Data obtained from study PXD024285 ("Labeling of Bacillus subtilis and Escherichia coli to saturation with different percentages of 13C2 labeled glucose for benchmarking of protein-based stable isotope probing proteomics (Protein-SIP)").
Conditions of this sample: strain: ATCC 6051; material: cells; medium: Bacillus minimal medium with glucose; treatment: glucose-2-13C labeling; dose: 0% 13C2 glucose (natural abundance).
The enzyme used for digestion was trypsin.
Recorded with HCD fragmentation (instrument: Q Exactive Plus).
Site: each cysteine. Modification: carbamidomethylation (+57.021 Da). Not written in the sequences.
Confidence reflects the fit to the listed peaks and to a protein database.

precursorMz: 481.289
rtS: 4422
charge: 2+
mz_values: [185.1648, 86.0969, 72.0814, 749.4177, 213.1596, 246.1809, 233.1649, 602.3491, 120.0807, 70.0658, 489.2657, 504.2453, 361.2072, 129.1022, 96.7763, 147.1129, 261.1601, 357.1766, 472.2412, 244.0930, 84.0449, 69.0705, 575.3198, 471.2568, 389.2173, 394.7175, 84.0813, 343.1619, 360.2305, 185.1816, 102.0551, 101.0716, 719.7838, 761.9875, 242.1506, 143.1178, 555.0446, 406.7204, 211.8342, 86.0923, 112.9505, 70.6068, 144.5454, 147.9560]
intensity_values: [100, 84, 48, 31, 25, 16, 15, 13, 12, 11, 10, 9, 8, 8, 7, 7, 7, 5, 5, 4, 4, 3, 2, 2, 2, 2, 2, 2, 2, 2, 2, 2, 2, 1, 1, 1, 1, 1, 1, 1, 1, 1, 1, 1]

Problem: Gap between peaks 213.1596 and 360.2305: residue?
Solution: The distance between the peaks is 147.0709, which fits the residue mass of phenylalanine (F), 147.0684.

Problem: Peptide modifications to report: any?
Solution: Nope.

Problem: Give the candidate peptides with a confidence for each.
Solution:
- VIFLQDVK 0.99

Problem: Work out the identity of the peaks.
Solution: [(185.16, "a2"), (86.10, "imm. L/I"), (72.08, "imm. V"), (749.42, "y6"), (213.16, "b2"), (246.18, "y2"), (233.16, "IF-CO internal"), (602.35, "y5"), (120.08, "imm. F"), (489.27, "y4"), (504.25, "FLQD internal"), (361.21, "y3"), (129.10, "y1-H2O"), (147.11, "y1"), (261.16, "IF internal"), (357.18, "LQD internal"), (472.24, "y4-NH3"), (244.09, "QD internal"), (84.04, "imm. Q-NH3"), (471.26, "y4-H2O"), (389.22, "FLQ internal"), (84.08, "imm. K-NH3"), (343.16, "QDV internal"), (360.23, "b3"), (101.07, "imm. Q"), (242.15, "LQ internal")]

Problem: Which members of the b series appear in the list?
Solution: b2 and b3.

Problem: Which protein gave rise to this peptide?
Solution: Large ribosomal subunit protein bL9 (rplI, P37437, Bacillus subtilis), residues 3 to 10.

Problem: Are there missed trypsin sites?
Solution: Missed cleavages: none.